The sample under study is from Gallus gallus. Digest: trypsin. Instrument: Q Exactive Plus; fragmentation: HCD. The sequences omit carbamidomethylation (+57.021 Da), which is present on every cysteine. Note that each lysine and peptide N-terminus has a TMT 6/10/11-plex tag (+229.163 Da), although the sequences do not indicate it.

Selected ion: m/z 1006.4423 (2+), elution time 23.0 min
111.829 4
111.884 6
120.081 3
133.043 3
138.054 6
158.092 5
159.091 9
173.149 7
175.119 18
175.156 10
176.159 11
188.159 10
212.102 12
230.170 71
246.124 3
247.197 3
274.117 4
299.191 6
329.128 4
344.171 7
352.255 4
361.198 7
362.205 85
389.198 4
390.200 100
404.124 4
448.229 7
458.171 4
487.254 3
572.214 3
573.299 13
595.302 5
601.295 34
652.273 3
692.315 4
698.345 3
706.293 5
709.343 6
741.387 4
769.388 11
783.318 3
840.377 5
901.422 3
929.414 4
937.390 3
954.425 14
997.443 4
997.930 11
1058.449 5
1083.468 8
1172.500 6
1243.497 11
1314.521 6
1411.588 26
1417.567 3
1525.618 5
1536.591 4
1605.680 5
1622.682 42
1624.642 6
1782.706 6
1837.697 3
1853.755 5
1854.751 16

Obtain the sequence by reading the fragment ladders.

Precursor m/z 1006.4423 at 2+ works out to 2010.870 Da neutral mass.

y-ion series, C-terminus onward, starting at 19.018 (water plus a proton):
y1 175.119: +156.101 = R
y2 361.198: +186.079 = W
y3 448.229: +87.031 = S
y4 595.302: +147.073 = F
y5 709.343: +114.041 = N
y6 840.377: +131.034 = M
y7 954.425: +114.048 = N
y8 1083.468: +129.043 = E
y9 1243.497: +160.029 = C(+57.02)
y10 1314.521: +71.024 = A
y11 1411.588: +97.067 = P
y12 1525.618: +114.030 = N
y13 1622.682: +97.064 = P
From the last y ion to the whole peptide (MH+): 389.20 = C(+57.02) with the terminal +229.16

b ladder (N-terminus first), start = proton (1.007):
b1 390.200: +389.193 = C(+57.02) with the terminal +229.16
b2 487.254: +97.054 = P
b3 601.295: +114.041 = N
b4 698.345: +97.050 = P
b5 769.388: +71.043 = A
b6 929.414: +160.026 = C(+57.02)
b7 1058.449: +129.035 = E
b8 1172.500: +114.051 = N
b10 1417.567: +245.067 = perhaps M + N (order unknown)

We match the spectrum to CPNPACENMNFSWR, calculated mass 2010.870 Da.

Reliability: high, 99%
Fragment assignments: 120.081 is F immonium; 133.043 is C(cam) immonium; 158.092 is y1-NH3; 159.091 is W immonium; 175.119 is y1; 212.102 is int(PN); 230.170 is intact tag; 246.124 is int(SW-CO); 274.117 is int(SW); 329.128 is int(PAC); 344.171 is y2-NH3; 361.198 is y2; 362.205 is a1; 390.200 is b1; 404.124 is int(CEN); 448.229 is y3; 458.171 is int(PACE); 487.254 is b2; 572.214 is int(PACEN); 573.299 is a3; 595.302 is y4; 601.295 is b3; 692.315 is y5-NH3; 698.345 is b4; 706.293 is y11++; 709.343 is y5; 741.387 is a5; 769.388 is b5; 840.377 is y6; 901.422 is a6; 929.414 is b6; 937.390 is y7-NH3; 954.425 is y7; 997.443 is p-H2O++; 997.930 is p-NH3++; 1058.449 is b7; 1083.468 is y8; 1172.500 is b8; 1243.497 is y9; 1314.521 is y10; 1411.588 is y11; 1417.567 is b10; 1525.618 is y12; 1622.682 is y13